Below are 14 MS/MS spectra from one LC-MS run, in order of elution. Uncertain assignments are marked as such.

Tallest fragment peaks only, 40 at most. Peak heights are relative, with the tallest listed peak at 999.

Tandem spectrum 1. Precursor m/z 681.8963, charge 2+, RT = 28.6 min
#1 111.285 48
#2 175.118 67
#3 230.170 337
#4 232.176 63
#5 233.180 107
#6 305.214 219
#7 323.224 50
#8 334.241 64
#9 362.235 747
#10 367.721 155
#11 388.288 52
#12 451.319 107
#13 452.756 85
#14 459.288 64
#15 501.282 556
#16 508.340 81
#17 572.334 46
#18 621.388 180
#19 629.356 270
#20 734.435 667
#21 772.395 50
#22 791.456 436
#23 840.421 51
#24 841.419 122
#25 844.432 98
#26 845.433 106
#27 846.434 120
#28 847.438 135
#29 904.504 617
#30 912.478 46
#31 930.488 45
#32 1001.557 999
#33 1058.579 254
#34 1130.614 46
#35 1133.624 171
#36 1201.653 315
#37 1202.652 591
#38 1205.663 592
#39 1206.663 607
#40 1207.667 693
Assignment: [TMTpro]-GPP[Oxidation]GP[Oxidation]P[Oxidation]GK[TMTpro] [90%]
PTMs: a TMTpro tag on the N-terminus, oxidation on P3, oxidation on P5, oxidation on P6 and a TMTpro tag on K8
Molecular formula: C48[13C]14H101N11[15N]4O18
Calculated monoisotopic mass: 1361.7800 Da
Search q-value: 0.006
Peak labels: y7 1001.56, b1 362.24, y4 734.44, y6 904.50, y7^2 501.28, y5 791.46, b4 629.36, whole tag 305.21, y3 621.39, y4^2 367.72, y1 451.32, y6^2 452.76, y2 508.34, b2 459.29, a1 334.24, b7 912.48, b3 572.33

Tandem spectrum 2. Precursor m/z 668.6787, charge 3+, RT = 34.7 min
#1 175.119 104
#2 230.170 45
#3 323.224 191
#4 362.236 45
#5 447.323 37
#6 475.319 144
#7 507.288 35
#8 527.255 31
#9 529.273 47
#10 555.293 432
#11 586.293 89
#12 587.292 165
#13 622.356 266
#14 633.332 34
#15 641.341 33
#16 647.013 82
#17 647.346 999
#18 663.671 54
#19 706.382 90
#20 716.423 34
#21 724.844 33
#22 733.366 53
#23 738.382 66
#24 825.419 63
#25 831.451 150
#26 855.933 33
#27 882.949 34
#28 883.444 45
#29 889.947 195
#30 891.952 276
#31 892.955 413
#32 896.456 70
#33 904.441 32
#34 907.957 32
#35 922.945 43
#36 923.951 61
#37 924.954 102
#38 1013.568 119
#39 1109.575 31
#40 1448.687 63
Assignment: [TMTpro]-GLP[Oxidation]GADGRAGVM[Oxidation]GPP[Oxidation]GSR [35%]
Peak labels: prec-CH4SO^3 647.35, y12-CH4SO^2 555.29, y12^2 587.29, b6 831.45, b2 475.32, y1 175.12, y6 586.29, y10-CH4SO 896.46, b13^2 738.38, y9-CH4SO 825.42, y5 529.27, b1 362.24, a2 447.32, b5 716.42, y12-CH4SO 1109.58

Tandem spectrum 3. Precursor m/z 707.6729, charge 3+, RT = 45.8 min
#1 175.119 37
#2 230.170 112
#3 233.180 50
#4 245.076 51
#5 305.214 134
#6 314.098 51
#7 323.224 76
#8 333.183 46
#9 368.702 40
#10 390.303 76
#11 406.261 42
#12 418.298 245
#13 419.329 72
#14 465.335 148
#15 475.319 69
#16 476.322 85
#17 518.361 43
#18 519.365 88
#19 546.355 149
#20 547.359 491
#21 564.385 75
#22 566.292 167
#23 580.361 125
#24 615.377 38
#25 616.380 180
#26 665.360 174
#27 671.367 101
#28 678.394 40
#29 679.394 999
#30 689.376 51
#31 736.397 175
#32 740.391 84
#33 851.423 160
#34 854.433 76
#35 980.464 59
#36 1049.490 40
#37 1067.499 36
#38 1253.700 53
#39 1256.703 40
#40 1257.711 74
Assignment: unassigned

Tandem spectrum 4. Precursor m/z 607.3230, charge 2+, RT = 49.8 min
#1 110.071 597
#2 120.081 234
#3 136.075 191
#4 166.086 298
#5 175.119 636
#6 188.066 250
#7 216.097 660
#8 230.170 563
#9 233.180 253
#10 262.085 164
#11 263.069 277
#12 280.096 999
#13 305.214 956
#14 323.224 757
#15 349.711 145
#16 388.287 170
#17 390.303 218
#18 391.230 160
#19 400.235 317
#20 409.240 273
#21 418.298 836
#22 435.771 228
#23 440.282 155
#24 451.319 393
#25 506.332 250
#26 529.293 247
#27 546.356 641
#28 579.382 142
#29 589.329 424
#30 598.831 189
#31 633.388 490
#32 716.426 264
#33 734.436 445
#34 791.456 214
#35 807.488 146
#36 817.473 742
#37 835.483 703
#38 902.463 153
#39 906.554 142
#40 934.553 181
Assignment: [TMTpro]-LQSTTVM[Oxidation]N [99%]
PTMs: a TMTpro tag on the N-terminus and oxidation on M7
Molecular formula: C44[13C]7H89N11[15N]2O18S
Calculated monoisotopic mass: 1212.6345 Da
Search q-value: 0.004
Peak labels: y2 280.10, whole tag 305.21, b1 418.30, b5-H2O 817.47, b5 835.48, y2-CH4SO 216.10, b2 546.36, b3 633.39, b4 734.44, y2-NH3 263.07, b4-H2O 716.43, a1 390.30, b6 934.55, y2-H2O 262.09, a5 807.49, a6 906.55

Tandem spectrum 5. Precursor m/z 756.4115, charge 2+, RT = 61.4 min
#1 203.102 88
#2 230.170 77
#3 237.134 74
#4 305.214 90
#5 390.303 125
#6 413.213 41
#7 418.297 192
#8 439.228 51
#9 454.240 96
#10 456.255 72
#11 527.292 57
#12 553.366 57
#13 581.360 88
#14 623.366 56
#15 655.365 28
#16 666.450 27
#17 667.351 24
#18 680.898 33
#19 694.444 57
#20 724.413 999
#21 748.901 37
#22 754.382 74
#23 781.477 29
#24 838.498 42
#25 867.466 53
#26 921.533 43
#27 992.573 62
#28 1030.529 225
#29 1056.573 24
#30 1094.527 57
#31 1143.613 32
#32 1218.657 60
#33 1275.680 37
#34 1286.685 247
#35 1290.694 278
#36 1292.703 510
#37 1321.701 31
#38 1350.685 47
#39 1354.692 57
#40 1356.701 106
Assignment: [TMTpro]-IYISGM[Oxidation]APRPS [99%]
PTMs: a TMTpro tag on the N-terminus and oxidation on M6
Molecular formula: C61[13C]7H111N15[15N]2O19S
Calculated monoisotopic mass: 1510.8138 Da
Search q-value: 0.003
Peak labels: prec-CH4SO^2 724.41, b9-NH3 1292.70, y10-CH4SO 1030.53, b1 418.30, a1 390.30, whole tag 305.21, b2 581.36, y2 203.10, y8-CH4SO 754.38, y4 456.26, b7-CH4SO 992.57, y5 527.29, y10 1094.53, a2 553.37, b3 694.44, y9-CH4SO 867.47, y4-NH3 439.23, b6-CH4SO 921.53, b5 838.50, b4 781.48, b9^2 655.37, a3 666.45, y7-CH4SO 667.35, b7 1056.57

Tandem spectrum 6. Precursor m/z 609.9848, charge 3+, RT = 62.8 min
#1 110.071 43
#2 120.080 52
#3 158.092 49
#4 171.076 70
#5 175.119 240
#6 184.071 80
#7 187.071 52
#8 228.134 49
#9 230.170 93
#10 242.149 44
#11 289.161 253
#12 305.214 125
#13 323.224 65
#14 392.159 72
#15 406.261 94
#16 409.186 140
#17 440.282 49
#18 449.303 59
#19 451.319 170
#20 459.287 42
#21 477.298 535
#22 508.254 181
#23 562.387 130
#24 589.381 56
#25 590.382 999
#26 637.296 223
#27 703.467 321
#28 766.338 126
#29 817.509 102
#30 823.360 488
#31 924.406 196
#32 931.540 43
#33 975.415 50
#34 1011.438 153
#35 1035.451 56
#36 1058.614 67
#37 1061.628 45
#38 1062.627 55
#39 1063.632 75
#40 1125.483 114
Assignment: [TMTpro]-TALINSTGEEVAM[Dioxidation]R [85%]
PTMs: a TMTpro tag on the N-terminus and dioxidation on M13
Molecular formula: C69[13C]7H131N19[15N]2O28S
Calculated monoisotopic mass: 1826.9369 Da
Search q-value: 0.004
Peak labels: b3 590.38, b2 477.30, y7 823.36, b4 703.47, y1 175.12, y5 637.30, y8 924.41, y4 508.25, y9 1011.44, y3 409.19, a3 562.39, y6 766.34, whole tag 305.21, y10 1125.48, b5 817.51, b1 406.26, y3-NH3 392.16, a2 449.30, internal GE 187.07, internal IN 228.13, y1-NH3 158.09, b2-H2O 459.29

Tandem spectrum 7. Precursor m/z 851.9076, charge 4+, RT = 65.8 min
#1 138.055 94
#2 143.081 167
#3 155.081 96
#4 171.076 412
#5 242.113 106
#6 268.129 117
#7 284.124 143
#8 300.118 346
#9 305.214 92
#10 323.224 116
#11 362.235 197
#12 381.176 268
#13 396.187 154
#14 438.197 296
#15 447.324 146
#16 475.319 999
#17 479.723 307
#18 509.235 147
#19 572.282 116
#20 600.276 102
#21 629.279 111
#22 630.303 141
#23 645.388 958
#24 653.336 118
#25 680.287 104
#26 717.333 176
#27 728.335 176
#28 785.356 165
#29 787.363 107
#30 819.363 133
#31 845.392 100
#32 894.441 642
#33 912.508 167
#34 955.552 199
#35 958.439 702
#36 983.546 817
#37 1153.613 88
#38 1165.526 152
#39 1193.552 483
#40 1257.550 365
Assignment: [TMTpro]-GLP[Oxidation]GPP[Oxidation]GAP[Oxidation]GPQGFQGPPGEP[Oxidation]GEP[Oxidation]GASGPM[Oxidation]GPR [25%]; [TMTpro]-GLP[Oxidation]GPP[Oxidation]GAP[Oxidation]GPQGFQGPPGEP[Oxidation]GEP[Oxidation]GASGP[Oxidation]MGPR [5%]; [TMTpro]-GLP[Oxidation]GPP[Oxidation]GAP[Oxidation]GPQGFQGPPGEP[Oxidation]GEP[Oxidation]GASGPMGP[Oxidation]R [5%]
The doubt is over which residue is modified.
Peak labels for the first candidate: b2 475.32, b4 645.39, b8 983.55, y10 958.44, y10-CH4SO 894.44, y13-CH4SO 1193.55, internal P[Oxidation]G 171.08, y13 1257.55, internal GEP[Oxidation] 300.12, y10^2 479.72, internal P[Oxidation]GPP[Oxidation]G 438.20, internal P[Oxidation]GPP[Oxidation] 381.18, a8 955.55, b1 362.24, y7 717.33, internal P[Oxidation]G-CO 143.08, b7 912.51, internal P[Oxidation]GPQ 396.19, internal P[Oxidation]GPP[Oxidation]GA 509.24, a2 447.32, internal PGE 284.12, y6 630.30, y17^2 819.36, y7-CH4SO 653.34, internal P[Oxidation]GP 268.13, y13^2 629.28, y17-CH4SO^2 787.36, internal P[Oxidation]GA 242.11, internal P[Oxidation]GPQGF 600.28, y9 845.39, internal GP 155.08, whole tag 305.21, b10 1153.61

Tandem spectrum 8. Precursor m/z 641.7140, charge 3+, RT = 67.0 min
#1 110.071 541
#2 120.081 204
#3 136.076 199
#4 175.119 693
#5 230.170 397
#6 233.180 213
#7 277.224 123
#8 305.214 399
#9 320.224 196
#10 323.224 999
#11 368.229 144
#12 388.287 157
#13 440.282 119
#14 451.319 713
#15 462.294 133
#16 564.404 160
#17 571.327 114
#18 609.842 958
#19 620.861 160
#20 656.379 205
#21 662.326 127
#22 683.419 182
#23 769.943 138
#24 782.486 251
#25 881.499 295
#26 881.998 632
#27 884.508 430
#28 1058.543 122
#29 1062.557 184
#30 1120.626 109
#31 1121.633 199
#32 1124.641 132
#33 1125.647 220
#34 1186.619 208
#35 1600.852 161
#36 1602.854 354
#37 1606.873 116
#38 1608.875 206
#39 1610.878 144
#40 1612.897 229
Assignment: [TMTpro]-K[TMTpro]GEW[Dioxidation]VALNPLR [90%]
PTMs: a TMTpro tag on the N-terminus, a TMTpro tag on K1 and dioxidation on W4
Molecular formula: C75[13C]14H145N19[15N]4O23
Calculated monoisotopic mass: 1922.1235 Da
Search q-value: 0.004
Peak labels: y1 175.12, whole tag 305.21, y7 782.49, y10 1186.62, b6^2 656.38, y6 683.42, b5^2 620.86, y3-NH3 368.23, b8^2 769.94, b3^2 462.29, b4^2 571.33

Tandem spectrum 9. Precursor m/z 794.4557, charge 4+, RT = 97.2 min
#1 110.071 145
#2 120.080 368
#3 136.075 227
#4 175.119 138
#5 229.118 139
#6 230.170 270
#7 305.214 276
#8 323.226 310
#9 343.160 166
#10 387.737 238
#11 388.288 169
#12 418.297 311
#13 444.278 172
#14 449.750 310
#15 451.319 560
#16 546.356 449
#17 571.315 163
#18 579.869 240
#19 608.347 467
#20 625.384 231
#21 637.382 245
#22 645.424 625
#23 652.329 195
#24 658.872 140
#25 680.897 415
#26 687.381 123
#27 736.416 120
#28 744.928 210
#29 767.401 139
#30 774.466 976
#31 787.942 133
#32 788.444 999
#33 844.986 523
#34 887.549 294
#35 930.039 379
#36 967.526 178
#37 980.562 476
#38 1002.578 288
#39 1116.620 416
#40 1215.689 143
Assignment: not identified

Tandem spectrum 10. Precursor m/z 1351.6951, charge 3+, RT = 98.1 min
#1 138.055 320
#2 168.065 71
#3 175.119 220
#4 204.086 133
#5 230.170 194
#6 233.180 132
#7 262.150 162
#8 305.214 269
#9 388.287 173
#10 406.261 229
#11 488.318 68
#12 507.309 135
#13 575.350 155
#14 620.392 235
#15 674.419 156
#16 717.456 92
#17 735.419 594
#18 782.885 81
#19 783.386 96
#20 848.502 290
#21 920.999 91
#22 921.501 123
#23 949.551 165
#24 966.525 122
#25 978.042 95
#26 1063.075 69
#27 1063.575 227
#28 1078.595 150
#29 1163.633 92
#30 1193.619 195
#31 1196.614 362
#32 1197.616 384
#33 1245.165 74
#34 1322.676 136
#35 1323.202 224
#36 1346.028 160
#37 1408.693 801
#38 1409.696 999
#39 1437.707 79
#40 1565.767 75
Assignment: [TMTpro]-TTIDLTEDEN[Deamidated]QYSIGNLK[TMTpro]PDTEYEVSLISR [35%]; [TMTpro]-TTIDLTEDENQYSIGN[Deamidated]LK[TMTpro]PDTEYEVSLISR [25%]; [TMTpro]-TTIDLTEDENQYSIGNLK[TMTpro]PDTEYEVSLISR selected as M+1 [20%]; [TMTpro]-TTIDLTEDENQ[Deamidated]YSIGNLK[TMTpro]PDTEYEVSLISR [5%]
Peak labels for the first candidate: y12 isotope 1409.70, y12 1408.69, b4 735.42, y10 isotope 1197.62, y10 1196.61, b5 848.50, whole tag 305.21, b3 620.39, b1 406.26, b18^2 1323.20, y1 175.12, b8 1193.62, b6 949.55, y2 262.15, prec-NH3^3 1346.03, y6 674.42, y5 575.35, b7 1078.60, b2 507.31, y13^2 isotope 921.50, y8 966.53, internal GNLK[TMTpro] 717.46, y13^2 921.00, y16^2 1063.08, y4 488.32

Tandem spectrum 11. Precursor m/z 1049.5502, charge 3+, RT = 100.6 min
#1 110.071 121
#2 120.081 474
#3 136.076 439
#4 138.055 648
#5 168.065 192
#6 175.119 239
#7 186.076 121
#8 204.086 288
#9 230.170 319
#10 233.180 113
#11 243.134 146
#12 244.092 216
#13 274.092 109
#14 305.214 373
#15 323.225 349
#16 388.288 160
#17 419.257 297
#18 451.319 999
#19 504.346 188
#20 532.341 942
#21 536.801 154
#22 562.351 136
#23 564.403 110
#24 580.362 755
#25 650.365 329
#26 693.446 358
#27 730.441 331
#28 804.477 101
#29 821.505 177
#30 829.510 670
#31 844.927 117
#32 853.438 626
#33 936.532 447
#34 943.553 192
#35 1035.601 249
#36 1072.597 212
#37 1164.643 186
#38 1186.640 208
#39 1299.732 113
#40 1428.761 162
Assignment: [TMTpro]-NIPTVNENLENYYLEVN[Deamidated]QLEK[TMTpro] selected as M+1 [40%]; [TMTpro]-NIPTVNENLEN[Deamidated]YYLEVN[Deamidated]QLEK[TMTpro] [30%]
Either deamidation, or the instrument picked a heavier isotope.
Peak labels for the first candidate: y1 451.32, b2 532.34, y2 580.36, b5 829.51, y5 936.53, imm Y 136.08, whole tag 305.21, y3 693.45, b4 730.44, b1 419.26, y6 1035.60, internal NE 244.09, b7 1072.60, b8 1186.64, b6 943.55, a2 504.35, y7 1164.64, y4 821.51, b10 1428.76, internal LE 243.13, y2-H2O 562.35, b9 1299.73, y4-NH3 804.48

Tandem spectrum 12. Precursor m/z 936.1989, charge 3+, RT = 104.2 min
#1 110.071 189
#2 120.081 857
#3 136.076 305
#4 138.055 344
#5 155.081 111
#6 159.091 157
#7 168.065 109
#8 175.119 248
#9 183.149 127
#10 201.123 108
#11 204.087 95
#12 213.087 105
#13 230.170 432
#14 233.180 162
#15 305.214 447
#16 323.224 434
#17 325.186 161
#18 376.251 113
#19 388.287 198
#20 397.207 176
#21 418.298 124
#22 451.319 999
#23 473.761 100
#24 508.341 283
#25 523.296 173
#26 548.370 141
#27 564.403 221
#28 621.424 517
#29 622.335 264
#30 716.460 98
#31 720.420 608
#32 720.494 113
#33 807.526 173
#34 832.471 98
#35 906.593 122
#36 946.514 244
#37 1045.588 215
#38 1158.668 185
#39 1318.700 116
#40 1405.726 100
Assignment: [TMTpro]-DTTPLNVLC[Carbamidomethyl]SPGIQ[Deamidated]VVSVGIK[TMTpro] [85%]; [TMTpro]-DTTPLNVLC[Carbamidomethyl]SPGIQVVSVGIK[TMTpro] selected as M+1 [5%]
Either deamidation, or the instrument picked a heavier isotope.
PTMs: a TMTpro tag on the N-terminus, carbamidomethylation on C9, deamidation on Q14 and a TMTpro tag on K21
Molecular formula: C112[13C]14H214N26[15N]4O38S
Calculated monoisotopic mass: 2805.5807 Da
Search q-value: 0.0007
Peak labels for the first candidate: y1 451.32, y3 621.42, whole tag 305.21, b3 622.34, b6 946.51, y2 564.40, b7 1045.59, b8 1158.67, internal PGIQ[Deamidated] 397.21, y5 807.53, internal PLN 325.19, y6 906.59, b9 1318.70, y4 720.49, b10 1405.73, b5 832.47

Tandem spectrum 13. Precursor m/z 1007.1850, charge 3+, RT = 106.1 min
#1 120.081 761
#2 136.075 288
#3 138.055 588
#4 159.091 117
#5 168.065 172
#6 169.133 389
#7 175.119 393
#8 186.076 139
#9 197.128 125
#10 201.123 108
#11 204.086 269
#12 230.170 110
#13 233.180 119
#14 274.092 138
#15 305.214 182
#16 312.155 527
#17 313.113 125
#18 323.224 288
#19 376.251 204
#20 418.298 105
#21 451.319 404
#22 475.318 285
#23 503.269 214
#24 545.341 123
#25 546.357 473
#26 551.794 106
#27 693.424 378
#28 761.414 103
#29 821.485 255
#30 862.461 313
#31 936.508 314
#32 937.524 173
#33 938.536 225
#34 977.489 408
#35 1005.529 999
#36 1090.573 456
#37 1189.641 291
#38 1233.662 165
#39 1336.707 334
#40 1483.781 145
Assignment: [TMTpro]-AVAFQDC[Carbamidomethyl]P[Oxidation]VDLFFVLDTSESVALR [70%]
Peak labels: imm F 120.08, b3 546.36, y10 1090.57, y9 977.49, y1 175.12, b4 693.42, y12 1336.71, b6 936.51, y8 862.46, y11 1189.64, b2 475.32, b5 821.49, b1 376.25, whole tag 305.21, y13 1483.78, y5 545.34, y7 761.41

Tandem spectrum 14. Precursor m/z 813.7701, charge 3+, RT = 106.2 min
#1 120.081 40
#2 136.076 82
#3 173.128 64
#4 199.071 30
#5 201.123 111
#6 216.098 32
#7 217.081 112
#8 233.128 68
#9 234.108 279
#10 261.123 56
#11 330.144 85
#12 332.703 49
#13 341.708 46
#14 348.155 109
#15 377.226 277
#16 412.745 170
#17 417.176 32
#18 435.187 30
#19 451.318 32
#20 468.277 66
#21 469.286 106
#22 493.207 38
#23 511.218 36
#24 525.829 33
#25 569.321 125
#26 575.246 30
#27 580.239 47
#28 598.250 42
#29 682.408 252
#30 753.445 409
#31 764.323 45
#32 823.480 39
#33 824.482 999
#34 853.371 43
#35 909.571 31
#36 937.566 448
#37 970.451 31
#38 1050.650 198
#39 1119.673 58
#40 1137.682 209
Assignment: [TMTpro]-YTIAALLSPYSYSTTAVVTN [90%]
PTMs: a TMTpro tag on the N-terminus
Molecular formula: C106[13C]7H176N22[15N]2O35
Calculated monoisotopic mass: 2438.2905 Da
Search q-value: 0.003
Peak labels: b5 824.48, b6 937.57, b4 753.45, y2 234.11, b3 682.41, b8 1137.68, b7 1050.65, b2 569.32, y2-NH3 217.08, internal LS 201.12, internal SPY 348.16, internal SPY-H2O 330.14, imm Y 136.08, internal PY-CO 233.13, b1 468.28, internal LS-CO 173.13, b8-H2O 1119.67, internal PY 261.12, internal PYSYS 598.25, internal PYSY 511.22, y2-H2O 216.10, a6 909.57, internal SPYS 435.19

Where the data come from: Taxon: Homo sapiens. Digestion was done with trypsin. Instrument = Orbitrap Exploris 480; fragmentation = HCD.